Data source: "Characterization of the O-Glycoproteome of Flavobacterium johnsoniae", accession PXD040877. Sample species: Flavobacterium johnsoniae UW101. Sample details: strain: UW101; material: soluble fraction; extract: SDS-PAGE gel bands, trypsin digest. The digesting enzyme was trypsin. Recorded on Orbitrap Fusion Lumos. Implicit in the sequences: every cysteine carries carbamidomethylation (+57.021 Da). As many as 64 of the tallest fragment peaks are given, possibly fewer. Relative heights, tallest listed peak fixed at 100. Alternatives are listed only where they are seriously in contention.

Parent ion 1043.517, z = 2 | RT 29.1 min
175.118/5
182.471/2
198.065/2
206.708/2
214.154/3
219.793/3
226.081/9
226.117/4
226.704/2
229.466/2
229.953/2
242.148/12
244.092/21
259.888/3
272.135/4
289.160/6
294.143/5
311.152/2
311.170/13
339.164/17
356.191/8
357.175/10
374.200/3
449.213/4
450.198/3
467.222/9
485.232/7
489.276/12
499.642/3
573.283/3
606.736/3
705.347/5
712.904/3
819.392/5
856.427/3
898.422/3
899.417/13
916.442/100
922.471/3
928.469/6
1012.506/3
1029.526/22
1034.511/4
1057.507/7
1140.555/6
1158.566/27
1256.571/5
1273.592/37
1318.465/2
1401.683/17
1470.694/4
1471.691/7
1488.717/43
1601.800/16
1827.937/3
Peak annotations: 175.118 y1 | 214.154 int(LQ-CO) | 226.081 b2-H2O | 242.148 int(LQ) | 244.092 b2 | 272.135 y2-NH3 | 289.160 y2 | 339.164 b3-H2O | 356.191 int(NLQ) | 357.175 b3 | 467.222 b4-H2O | 485.232 b4 | 489.276 y4 | 705.347 y6 | 819.392 y7 | 856.427 y15-H2O²⁺ | 899.417 y8-NH3 | 916.442 y8 | 928.469 b8 | 1012.506 y9-NH3 | 1029.526 y9 | 1034.511 prec-H2O²⁺ | 1057.507 b9 | 1140.555 y10-H2O | 1158.566 y10 | 1256.571 y11-NH3 | 1273.592 y11 | 1401.683 y12 | 1471.691 y13-NH3 | 1488.717 y13 | 1601.800 y14
Interpretation: ENLQLSKDEIPNSESINR - 99%
Elemental formula: C86H144N26O34; Theoretical neutral mass: 2085.0338 Da; Share of listed intensity explained: 85%; Cleavages seen: 14 of 17; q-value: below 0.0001; Protein: Protein translocase subunit SecA (secA, A5F9W6); Location: 1039-1056; Protein's organism: Flavobacterium johnsoniae; Stretches of unproven order: E1-N2, S13-E14, S15-I16